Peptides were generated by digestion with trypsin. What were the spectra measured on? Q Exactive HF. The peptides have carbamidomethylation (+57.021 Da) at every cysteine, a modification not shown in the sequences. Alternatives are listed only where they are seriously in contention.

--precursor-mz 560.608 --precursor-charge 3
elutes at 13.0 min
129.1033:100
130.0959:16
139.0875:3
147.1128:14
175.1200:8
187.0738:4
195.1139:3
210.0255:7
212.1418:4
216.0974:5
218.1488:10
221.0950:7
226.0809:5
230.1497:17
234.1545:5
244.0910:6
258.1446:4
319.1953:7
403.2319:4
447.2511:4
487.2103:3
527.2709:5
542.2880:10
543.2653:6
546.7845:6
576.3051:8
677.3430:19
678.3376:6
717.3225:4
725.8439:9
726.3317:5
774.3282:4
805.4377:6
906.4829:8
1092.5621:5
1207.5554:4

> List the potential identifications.
#1 TKNEDGETKTEQTAK - confident

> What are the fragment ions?
y1-H2O: 129.1033
y6: 677.3430
b2: 230.1497
y1: 147.1128
y2: 218.1488
y13²⁺: 725.8439
y5: 576.3051
y8: 906.4829
y3: 319.1953
y7: 805.4377
y10²⁺: 546.7845
y10: 1092.5621
y4: 447.2511
b7: 774.3282
y7²⁺: 403.2319
y13-NH3²⁺: 717.3225
b2-H2O: 212.1418

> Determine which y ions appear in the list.
y1, y2, y3, y4, y5, y6, y7, y8, y10 and y13.

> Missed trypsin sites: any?
2, namely after K2 and K9.